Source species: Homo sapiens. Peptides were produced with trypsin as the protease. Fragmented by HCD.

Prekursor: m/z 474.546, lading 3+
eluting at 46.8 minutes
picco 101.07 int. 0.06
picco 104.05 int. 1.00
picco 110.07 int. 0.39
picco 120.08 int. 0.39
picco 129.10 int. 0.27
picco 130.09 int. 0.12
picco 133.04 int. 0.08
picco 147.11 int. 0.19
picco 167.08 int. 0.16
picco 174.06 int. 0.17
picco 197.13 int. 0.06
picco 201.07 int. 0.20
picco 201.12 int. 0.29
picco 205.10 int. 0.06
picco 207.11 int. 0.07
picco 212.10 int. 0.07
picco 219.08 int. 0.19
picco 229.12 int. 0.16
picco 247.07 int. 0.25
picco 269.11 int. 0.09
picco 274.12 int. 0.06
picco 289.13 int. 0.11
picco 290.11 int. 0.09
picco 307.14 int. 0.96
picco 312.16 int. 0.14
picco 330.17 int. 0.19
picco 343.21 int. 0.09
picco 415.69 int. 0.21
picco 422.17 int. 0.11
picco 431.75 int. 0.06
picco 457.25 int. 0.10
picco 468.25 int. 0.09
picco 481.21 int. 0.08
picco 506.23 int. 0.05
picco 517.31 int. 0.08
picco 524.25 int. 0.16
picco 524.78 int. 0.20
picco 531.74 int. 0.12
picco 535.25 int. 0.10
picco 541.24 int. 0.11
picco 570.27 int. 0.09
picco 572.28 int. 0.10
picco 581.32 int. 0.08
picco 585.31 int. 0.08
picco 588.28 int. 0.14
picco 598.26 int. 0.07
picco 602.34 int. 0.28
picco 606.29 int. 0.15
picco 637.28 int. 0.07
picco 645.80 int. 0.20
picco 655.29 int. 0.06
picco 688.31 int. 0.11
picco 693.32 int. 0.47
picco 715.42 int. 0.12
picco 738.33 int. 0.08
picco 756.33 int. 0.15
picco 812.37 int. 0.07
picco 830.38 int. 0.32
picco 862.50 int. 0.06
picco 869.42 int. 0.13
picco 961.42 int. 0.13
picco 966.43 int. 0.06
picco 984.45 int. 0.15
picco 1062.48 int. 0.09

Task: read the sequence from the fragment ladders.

Precursor neutral mass is 1420.616 Da (m/z 474.546, charge state 3+).

The y series is read from the C-terminus and starts from water plus a proton (19.018):
y1 147.11: +128.09 = K
y2 307.14: +160.03 = C(+57.02)
y3 422.17: +115.03 = D
y4 535.25: +113.08 = L/I
y5 606.29: +71.04 = A
y6 693.32: +87.03 = S
y7 830.38: +137.06 = H
y8 961.42: +131.04 = M
y9 1062.48: +101.06 = T
What remains between the final y ion and the whole peptide (MH+)? 359.14 = a gap (residues unknown)

Combined: [359.14 Da]TMHSALDC(+57.02)K. These steps give only the mass of each gap. L is written for L/I.

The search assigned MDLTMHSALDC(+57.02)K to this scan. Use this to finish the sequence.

- MDL: calculated 359.151, observed 359.14
The peptide's calculated mass is 1420.615 Da.

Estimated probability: 99%
Peak annotations: 147.11 is y1+ +K, 307.14 is y2+ +C(+57.02), 422.17 is y3+ +D, 535.25 is y4+ +L, 606.29 is y5+ +A, 693.32 is y6+ +S, 830.38 is y7+ +H, 415.69 is y7++, 961.42 is y8+ +M, 481.21 is y8++, 1062.48 is y9+ +T, 531.74 is y9++, 588.28 is y10++ +L, 645.80 is y11++ +D, 247.07 is b2+ +MD, 129.10 is y1-H2O+, 130.09 is y1-NH3+, 289.13 is y2-H2O+, 290.11 is y2-NH3+, 812.37 is y7-H2O+, 637.28 is y11-NH3++, 219.08 is a2+, 201.12 is internal-DL-CO, 229.12 is internal-DL, 269.11 is internal-MH, 312.16 is internal-DLT-H2O, 330.17 is internal-DLT, 104.05 is immonium M, 110.07 is immonium H, 133.04 is immonium C(cam)